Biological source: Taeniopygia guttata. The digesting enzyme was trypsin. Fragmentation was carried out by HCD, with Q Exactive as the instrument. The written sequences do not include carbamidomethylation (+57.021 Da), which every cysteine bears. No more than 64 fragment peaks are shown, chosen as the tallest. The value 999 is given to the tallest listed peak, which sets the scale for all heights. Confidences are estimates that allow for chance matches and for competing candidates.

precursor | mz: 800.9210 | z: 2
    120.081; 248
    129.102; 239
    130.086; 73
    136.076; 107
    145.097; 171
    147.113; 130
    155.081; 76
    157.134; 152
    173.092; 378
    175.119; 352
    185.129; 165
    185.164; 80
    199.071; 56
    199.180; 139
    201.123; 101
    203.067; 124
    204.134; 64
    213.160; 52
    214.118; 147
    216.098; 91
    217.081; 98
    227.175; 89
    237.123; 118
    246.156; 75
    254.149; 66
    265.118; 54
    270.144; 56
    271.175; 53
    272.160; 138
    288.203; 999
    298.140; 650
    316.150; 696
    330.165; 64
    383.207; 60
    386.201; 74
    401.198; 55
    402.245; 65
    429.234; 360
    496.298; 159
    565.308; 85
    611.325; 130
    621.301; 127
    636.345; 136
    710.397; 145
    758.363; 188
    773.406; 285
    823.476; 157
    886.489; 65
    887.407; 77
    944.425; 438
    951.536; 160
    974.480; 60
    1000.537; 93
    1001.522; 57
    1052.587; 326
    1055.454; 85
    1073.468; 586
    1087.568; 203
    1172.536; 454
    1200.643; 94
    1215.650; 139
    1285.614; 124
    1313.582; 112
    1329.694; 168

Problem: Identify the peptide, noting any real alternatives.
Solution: ALSELSNLHAYNLR
Probability: 0.99

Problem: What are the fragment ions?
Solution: 288.203 -> y2; 175.119 -> y1; 773.406 -> y6; 1087.568 -> y9; 1329.694 -> y11; 185.129 -> b2; 157.134 -> a2; 272.160 -> b3; 636.345 -> y5; 136.076 -> imm Y; 1200.643 -> y10; 1000.537 -> y8; 565.308 -> y4; 254.149 -> b3-H2O; 402.245 -> y3; 886.489 -> y7; 330.165 -> LSE internal; 401.198 -> b4; 271.175 -> y2-NH3

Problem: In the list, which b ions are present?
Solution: b2, b3 and b4.

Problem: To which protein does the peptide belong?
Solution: Hemoglobin alpha, subunit D (HBAD, A0A674HCY7), residues 79 to 92.

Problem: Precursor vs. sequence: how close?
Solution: Referenced to the computed m/z of 800.9257, the error is -5.9 ppm.

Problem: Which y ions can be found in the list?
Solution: y1, y2, y3, y4, y5, y6, y7, y8, y9, y10 and y11.